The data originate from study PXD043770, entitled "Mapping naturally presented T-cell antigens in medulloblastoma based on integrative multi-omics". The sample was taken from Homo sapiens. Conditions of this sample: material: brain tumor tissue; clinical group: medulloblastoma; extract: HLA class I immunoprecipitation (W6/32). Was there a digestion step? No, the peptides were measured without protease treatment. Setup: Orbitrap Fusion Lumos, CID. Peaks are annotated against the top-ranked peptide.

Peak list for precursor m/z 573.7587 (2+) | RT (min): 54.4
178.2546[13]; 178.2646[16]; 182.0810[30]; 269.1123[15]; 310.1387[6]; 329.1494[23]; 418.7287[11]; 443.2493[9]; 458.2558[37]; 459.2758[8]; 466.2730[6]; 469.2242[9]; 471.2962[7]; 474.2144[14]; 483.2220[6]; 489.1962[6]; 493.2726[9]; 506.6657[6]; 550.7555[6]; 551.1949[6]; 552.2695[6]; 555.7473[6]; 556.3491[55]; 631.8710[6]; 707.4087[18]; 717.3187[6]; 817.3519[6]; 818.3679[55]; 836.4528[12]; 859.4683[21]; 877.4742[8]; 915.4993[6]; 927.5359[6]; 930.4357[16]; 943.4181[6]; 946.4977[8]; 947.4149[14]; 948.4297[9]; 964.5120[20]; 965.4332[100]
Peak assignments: {"y1": 182.0810, "y2": 329.1494, "y6": 817.3519, "y7": 930.4357, "b6": 717.3187, "b7": 818.3679, "b8": 965.4332, "b8^2": 483.2220, "b8-H2O^2": 474.2144}
Sequence: SELSHYTFY [confident, 99%]
Modifications: none
Calculated monoisotopic mass: 1145.5029 Da
Protein match: Membrane progestin receptor beta (PAQR8, Q8TEZ7)
Residues: 136-144
Protein's organism: Homo sapiens
Observed mass: 1145.503 Da
Likely also present: HEIITLEQY/2 at m/z 573.29, with y2 310.1387, y4 552.2695, b6 707.4087, b7 836.4528, b8 964.5120